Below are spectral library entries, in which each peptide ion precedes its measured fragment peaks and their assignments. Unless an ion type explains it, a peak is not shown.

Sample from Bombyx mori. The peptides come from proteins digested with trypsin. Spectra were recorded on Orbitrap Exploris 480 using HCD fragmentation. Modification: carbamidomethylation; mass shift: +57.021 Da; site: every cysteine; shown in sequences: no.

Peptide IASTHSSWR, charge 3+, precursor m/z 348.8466
110.072 | 10000 (imm(H)) / 112.087 | 1144 (imm(R-NH3)) / 157.134 | 1324 (a2) / 158.093 | 948 (y1-NH3) / 175.119 | 7631 (y1) / 327.660 | 1483 (y5-H2O++) / 336.665 | 3531 (y5++) / 387.191 | 1493 (y6++) / 448.231 | 1264 (y3) / 466.224 | 1109 (y8++)
535.263 | 5360 (y4) / 672.324 | 2290 (y5) / 773.374 | 968 (y6)
Assignment confidence: 99%

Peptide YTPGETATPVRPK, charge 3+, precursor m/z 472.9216
147.113 | 1616 (y1) / 226.156 | 1569 (y2-H2O) / 237.124 | 6474 (a2) / 244.166 | 1773 (y2) / 256.130 | 1819 (int TPG) / 265.119 | 1916 (b2) / 284.125 | 3718 (int PGE) / 298.698 | 2912 (y5++) / 353.231 | 881 (int PVR) / 385.171 | 1591 (int TPGE)
400.269 | 811 (y3) / 499.337 | 1103 (y4) / 567.819 | 860 (y11-H2O++) / 576.824 | 1731 (y11++) / 579.368 | 490 (y5-NH3) / 596.389 | 10000 (y5) / 697.440 | 2653 (y6) / 768.475 | 2378 (y7) / 869.523 | 2332 (y8) / 998.566 | 948 (y9)
1055.587 | 2644 (y10)
Assignment confidence: 99%

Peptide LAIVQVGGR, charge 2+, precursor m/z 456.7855
101.071 | 808 (imm(Q)) / 112.087 | 256 (imm(R-NH3)) / 157.134 | 4485 (a2) / 158.093 | 547 (y1-NH3) / 175.120 | 1077 (y1) / 185.129 | 5850 (b2) / 185.164 | 2153 (int IV-CO) / 200.139 | 339 (int VQ-CO) / 213.161 | 1066 (int IV) / 228.135 | 1310 (int VQ)
232.141 | 254 (y2) / 272.136 | 577 (y3-NH3) / 284.197 | 339 (int AIV) / 289.163 | 2339 (y3) / 298.213 | 1873 (b3) / 308.184 | 286 (y6++) / 327.204 | 280 (int VQV) / 341.221 | 615 (int IVQ) / 388.231 | 3179 (y4) / 397.282 | 261 (b4)
499.264 | 1678 (y5-NH3) / 516.290 | 7437 (y5) / 615.359 | 10000 (y6) / 728.444 | 6113 (y7) / 799.481 | 3215 (y8)
Assignment confidence: 99%

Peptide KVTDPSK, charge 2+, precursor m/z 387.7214
84.081 | 8759 (imm(K-NH3)) / 101.108 | 621 (a1) / 129.103 | 10000 (y1-H2O) / 130.087 | 2874 (y1-NH3) / 147.113 | 4562 (y1) / 234.146 | 1169 (y2) / 313.189 | 524 (y3-H2O) / 331.198 | 4702 (y3) / 427.215 | 1243 (b4-NH3) / 444.247 | 1273 (b4)
547.273 | 1044 (y5) / 646.347 | 1607 (y6)
Assignment confidence: 99%